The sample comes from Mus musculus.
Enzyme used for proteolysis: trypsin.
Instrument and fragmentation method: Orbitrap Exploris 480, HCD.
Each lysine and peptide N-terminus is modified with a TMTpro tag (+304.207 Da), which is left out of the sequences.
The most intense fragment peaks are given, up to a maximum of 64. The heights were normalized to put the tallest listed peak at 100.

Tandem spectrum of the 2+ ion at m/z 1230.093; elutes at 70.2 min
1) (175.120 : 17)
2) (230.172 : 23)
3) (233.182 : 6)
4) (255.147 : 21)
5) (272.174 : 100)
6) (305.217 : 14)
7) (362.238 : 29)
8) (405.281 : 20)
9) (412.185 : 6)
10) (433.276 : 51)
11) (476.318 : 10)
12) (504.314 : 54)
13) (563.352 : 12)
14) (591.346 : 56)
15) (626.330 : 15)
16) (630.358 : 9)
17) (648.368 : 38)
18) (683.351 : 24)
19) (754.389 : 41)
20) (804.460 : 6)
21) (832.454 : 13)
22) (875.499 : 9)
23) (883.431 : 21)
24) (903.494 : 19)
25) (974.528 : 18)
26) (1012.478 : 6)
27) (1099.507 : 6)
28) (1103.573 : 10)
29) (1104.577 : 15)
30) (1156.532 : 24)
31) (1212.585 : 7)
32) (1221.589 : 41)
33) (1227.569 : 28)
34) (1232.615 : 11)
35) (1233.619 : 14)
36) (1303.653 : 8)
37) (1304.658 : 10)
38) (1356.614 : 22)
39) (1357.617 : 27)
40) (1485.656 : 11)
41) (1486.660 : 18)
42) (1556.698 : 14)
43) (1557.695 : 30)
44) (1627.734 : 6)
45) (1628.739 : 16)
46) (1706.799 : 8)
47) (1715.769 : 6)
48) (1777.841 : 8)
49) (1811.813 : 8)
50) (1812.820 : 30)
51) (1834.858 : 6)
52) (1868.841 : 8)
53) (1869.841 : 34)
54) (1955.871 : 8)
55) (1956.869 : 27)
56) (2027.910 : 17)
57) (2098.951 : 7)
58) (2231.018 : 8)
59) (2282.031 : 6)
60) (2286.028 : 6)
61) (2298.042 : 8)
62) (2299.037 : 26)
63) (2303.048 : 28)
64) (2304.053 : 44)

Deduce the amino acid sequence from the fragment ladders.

The precursor appears at m/z 1230.093 with charge 2+; its neutral mass is 2458.171 Da.

y fragments, read from the C-terminus, starting with one water and one proton (19.018):
y1 175.120: +156.102 = R
y2 272.174: +97.054 = P
y ion 626.330: +354.156 = a gap, not read here
y ion 683.351: +57.021 = G
y ion 754.389: +71.038 = A
y ion 883.431: +129.042 = E
y ion 1012.478: +129.047 = E
y ion 1099.507: +87.029 = S
y ion 1156.532: +57.025 = G
y ion 1227.569: +71.037 = A
y ion 1356.614: +129.045 = E
y ion 1485.656: +129.042 = E
y ion 1556.698: +71.042 = A
y ion 1627.734: +71.036 = A
y ion 1811.813: +184.079 = perhaps P + S (order unknown)
y ion 1868.841: +57.028 = G
y ion 1955.871: +87.030 = S
Remainder from the last y ion to MH+: 503.31 = perhaps A + Q, after taking off the terminal +304.21 (order unknown)

b series, read from the N-terminus, beginning at a proton (1.007):
b1 362.238: +361.231 = G with the terminal +304.21
b2 433.276: +71.038 = A
b3 504.314: +71.038 = A
b4 591.346: +87.032 = S
b5 648.368: +57.022 = G
b7 832.454: +184.086 = perhaps P + S (order unknown)
b8 903.494: +71.040 = A
b9 974.528: +71.034 = A
b10 1103.573: +129.045 = E
b11 1232.615: +129.042 = E
b12 1303.653: +71.038 = A

These singly charged ions give only part of the sequence: GAASG[gap 184.086]AAEEAGSEEAG[gap 354.156]PR.

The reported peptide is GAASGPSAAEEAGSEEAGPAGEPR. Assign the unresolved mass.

PS accounts for the 184.086 gap (calc. 184.085).
PAGE accounts for the 354.156 gap (calc. 354.154).
Its calculated mass is 2458.153 Da, and the precursor gives 2458.171.

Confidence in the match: secure
Assignments:
175.120,y1
272.174,y2
626.330,y6
683.351,y7
754.389,y8
883.431,y9
1012.478,y10
1099.507,y11
1156.532,y12
1227.569,y13
1356.614,y14
1485.656,y15
1556.698,y16
1627.734,y17
1811.813,y19
1868.841,y20
1955.871,y21
362.238,b1
433.276,b2
504.314,b3
591.346,b4
648.368,b5
832.454,b7
903.494,b8
974.528,b9
1103.573,b10
1232.615,b11
1303.653,b12
255.147,y2-17
630.358,b5-18
405.281,a2
476.318,a3
563.352,a4
804.460,a7
875.499,a8
1221.589,precursor-17^2
305.217,whole tag
1233.619,b11 iso1
1304.658,b12 iso1
1357.617,y14 iso1
1486.660,y15 iso1